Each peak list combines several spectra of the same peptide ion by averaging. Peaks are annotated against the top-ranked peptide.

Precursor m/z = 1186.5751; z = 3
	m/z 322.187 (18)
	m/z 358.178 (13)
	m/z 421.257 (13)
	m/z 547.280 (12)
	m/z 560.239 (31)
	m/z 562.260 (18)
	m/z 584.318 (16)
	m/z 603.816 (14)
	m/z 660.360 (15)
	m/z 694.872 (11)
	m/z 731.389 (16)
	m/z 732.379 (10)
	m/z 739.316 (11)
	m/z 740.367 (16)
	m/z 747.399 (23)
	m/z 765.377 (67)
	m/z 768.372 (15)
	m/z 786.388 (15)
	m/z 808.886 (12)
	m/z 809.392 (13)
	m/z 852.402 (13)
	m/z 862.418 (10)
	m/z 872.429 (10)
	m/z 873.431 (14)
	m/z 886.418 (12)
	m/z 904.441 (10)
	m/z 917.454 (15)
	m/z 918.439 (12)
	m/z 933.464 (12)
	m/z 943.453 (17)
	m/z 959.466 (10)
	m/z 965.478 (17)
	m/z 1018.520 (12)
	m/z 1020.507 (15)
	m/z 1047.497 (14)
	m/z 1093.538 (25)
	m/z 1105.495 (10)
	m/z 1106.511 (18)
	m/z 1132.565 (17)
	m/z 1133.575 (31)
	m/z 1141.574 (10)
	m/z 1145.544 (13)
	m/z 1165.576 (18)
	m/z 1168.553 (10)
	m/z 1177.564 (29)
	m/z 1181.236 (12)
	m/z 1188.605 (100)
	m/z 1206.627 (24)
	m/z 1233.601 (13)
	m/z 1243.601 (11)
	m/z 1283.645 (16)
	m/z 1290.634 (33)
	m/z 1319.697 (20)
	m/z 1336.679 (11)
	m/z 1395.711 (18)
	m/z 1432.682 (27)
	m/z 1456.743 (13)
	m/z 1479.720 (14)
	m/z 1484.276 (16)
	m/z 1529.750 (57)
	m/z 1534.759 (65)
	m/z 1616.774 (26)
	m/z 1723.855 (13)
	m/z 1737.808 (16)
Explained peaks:
m/z 547.280: y4+
m/z 660.360: y5+
m/z 747.399: y6+
m/z 862.418: y7+
m/z 933.464: y8+
m/z 1020.507: y9+
m/z 1133.575: y10+
m/z 1432.682: y13+
m/z 1529.750: y14+
m/z 765.377: y14++
m/z 1616.774: y15+
m/z 808.886: y15++
m/z 739.316: b6+
m/z 852.402: b7+
m/z 965.478: b8+
m/z 1093.538: b9+
m/z 1206.627: b10+
m/z 603.816: b10++
m/z 1319.697: b11+
m/z 1479.720: b12+
m/z 740.367: b12++
m/z 1723.855: b14+
m/z 1188.605: b10-H2O+
m/z 809.392: y15++ isotope
Possible identities:
* DMIQNHLLQILC(cam)MIAM(ox)SPPSDLSADSIRDEK (0.75)
* DMIQNHLLQILC(cam)M(ox)IAMSPPSDLSADSIRDEK (0.25)
Source protein: Glucose-6-phosphate 1-dehydrogenase (zwf, P0AC53)

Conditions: Species sampled: Escherichia coli. MS/MS fragmentation: HCD.